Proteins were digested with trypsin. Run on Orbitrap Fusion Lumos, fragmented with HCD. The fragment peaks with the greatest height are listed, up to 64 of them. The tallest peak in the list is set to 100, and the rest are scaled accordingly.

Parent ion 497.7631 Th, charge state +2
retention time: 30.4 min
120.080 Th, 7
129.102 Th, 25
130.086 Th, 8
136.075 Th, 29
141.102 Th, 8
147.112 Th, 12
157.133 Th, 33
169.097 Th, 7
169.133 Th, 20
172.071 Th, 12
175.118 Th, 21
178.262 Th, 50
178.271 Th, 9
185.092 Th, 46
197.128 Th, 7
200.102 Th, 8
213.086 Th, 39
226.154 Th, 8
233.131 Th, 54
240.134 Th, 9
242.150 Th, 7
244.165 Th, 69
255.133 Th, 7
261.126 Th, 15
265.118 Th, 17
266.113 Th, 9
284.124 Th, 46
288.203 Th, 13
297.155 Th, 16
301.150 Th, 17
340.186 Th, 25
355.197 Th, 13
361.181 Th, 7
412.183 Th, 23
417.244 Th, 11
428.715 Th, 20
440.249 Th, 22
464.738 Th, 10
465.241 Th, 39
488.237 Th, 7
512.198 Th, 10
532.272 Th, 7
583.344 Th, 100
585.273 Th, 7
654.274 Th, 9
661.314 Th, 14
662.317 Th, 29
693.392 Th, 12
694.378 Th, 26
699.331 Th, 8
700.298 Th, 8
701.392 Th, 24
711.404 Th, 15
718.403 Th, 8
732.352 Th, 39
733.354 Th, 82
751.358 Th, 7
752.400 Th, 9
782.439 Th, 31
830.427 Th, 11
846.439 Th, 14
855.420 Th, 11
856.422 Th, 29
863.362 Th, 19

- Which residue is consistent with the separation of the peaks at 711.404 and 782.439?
  The residue mass of alanine (A) is 71.037, which matches the gap of 71.035.

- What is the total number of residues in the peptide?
  Length: 9 residues.

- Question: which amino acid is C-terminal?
  Residue: lysine (K).

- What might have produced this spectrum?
  DPAQPLEPK
Posterior probability: 99%

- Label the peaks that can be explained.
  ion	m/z
y1-H2O	129.102
y1-NH3	130.086
PA-CO internal	141.102
y1	147.112
PA internal	169.097
a2	185.092
AQ internal	200.102
b2	213.086
y2-H2O	226.154
y2	244.165
b3-H2O	266.113
b3	284.124
PAQ internal	297.155
PLE internal	340.186
y3-H2O	355.197
b4	412.183
y8++	440.249
y5	583.344
y6-H2O	693.392
y6-NH3	694.378
y6	711.404
b7-H2O	733.354
b7	751.358
y7	782.439
Likely co-fragmented peptide: M[+15.9949]LAEDELR (2+, m/z 496.74): y1 175.118, b2 261.126, y2 288.203, y3 417.244, y4 532.272, y5 661.314, y6 732.352